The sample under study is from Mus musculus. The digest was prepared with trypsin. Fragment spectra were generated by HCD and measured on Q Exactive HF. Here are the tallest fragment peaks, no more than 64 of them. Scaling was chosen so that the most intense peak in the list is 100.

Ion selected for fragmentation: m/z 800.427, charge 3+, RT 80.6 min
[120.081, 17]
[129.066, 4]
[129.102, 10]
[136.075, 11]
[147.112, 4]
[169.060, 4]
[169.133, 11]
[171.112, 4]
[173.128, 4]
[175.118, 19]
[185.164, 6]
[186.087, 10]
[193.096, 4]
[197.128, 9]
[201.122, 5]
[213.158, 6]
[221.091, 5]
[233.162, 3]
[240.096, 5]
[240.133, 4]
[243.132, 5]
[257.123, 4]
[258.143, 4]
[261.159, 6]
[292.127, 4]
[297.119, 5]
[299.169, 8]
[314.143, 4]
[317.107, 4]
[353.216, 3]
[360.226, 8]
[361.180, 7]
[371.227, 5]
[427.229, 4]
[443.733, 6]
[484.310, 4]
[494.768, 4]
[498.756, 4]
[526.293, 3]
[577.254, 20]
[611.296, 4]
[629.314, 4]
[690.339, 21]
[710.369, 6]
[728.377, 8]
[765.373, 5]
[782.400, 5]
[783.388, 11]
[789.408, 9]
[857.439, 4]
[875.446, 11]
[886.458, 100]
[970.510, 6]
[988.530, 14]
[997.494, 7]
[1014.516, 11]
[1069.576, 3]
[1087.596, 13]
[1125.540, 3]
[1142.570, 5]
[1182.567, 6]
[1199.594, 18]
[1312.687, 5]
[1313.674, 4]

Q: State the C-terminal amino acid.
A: Arginine, R.

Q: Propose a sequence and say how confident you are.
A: EKEELVFLVLGQQPVISEADR (very strong)

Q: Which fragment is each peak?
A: 120.081: Imm-F, 169.133: internal-PV-28, 171.112: internal-LG, 173.128: internal-IS-28, 175.118: y1, 185.164: internal-LV-28, 186.087: internal-GQ, 197.128: internal-PV, 201.122: internal-IS, 213.158: internal-LV, 233.162: internal-FL-28, 240.133: b2-18, 243.132: internal-EL, 257.123: internal-QQ, 258.143: b2, 261.159: internal-FL, 299.169: internal-LGQ, 314.143: internal-GQQ, 360.226: internal-LVF, 361.180: y3, 427.229: internal-LGQQ, 443.733: y8^2, 494.768: b8^2, 498.756: y9-18^2, 577.254: y5, 611.296: b5-18, 629.314: b5, 690.339: y6, 710.369: b6-18, 728.377: b6, 789.408: y7, 857.439: b7-18, 875.446: b7, 886.458: y8, 970.510: b8-18, 988.530: b8, 997.494: y9-17, 1014.516: y9, 1069.576: b9-18, 1087.596: b9, 1125.540: y10-17, 1142.570: y10, 1182.567: y11-17, 1199.594: y11, 1312.687: y12

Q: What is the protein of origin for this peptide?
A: E3 ubiquitin-protein ligase rififylin (Rffl, Q6ZQM0), residues 139 to 159.

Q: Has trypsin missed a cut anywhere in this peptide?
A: After K2; 1 in total.

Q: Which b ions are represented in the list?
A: b2, b5, b6, b7, b8 and b9.